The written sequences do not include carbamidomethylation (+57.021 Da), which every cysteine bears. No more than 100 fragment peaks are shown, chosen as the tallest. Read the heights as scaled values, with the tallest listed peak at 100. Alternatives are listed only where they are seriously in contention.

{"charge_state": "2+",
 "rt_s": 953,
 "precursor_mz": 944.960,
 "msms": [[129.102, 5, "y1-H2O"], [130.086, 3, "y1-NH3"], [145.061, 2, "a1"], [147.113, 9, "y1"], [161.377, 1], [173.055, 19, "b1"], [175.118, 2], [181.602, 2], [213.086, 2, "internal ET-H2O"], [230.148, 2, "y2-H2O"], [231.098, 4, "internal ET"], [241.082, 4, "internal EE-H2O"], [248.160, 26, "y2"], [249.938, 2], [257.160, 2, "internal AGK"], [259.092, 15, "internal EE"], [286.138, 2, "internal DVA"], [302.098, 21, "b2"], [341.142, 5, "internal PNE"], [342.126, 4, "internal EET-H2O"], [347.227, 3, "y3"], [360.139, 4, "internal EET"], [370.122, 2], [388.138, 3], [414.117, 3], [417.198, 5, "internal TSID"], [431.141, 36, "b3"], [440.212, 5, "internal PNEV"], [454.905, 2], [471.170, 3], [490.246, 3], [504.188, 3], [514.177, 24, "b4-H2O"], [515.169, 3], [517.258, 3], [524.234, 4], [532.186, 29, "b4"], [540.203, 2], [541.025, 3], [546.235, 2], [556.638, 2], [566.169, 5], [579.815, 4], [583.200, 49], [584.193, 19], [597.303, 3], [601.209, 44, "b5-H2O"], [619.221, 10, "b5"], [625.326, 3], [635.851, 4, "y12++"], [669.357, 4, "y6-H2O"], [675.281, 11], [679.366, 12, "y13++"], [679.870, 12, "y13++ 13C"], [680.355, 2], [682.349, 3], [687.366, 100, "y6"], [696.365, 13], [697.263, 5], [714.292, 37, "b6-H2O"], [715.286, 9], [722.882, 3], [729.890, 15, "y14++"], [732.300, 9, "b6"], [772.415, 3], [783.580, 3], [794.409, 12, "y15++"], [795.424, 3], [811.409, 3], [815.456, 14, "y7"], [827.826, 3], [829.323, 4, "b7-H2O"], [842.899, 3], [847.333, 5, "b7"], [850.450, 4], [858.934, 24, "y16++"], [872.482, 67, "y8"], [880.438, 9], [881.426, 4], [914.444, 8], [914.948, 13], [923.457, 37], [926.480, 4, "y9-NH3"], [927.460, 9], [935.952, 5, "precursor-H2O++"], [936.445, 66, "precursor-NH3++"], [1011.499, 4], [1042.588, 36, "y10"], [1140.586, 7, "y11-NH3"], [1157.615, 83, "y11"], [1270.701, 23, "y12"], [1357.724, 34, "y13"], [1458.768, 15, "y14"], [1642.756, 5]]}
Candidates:
1. [Carbamyl]-EEETSIDVAGKPNEVTK, probability 0.99
Elemental formula: C78H129N21O33 | Intensity explained: 76% | Organism: Homo sapiens | Observed mass: 1887.905 Da

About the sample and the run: Organism of origin: Homo sapiens. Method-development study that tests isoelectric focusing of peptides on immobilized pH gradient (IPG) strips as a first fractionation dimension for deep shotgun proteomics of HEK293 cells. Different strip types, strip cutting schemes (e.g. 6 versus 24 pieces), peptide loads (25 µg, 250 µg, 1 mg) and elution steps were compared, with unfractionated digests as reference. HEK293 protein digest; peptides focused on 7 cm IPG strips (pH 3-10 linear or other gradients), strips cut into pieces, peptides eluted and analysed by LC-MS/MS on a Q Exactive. Sample details: run type: fraction series; strain: HEK293; material: cells; fraction: 04. Cleavage enzyme: trypsin. Fragmentation | HCD.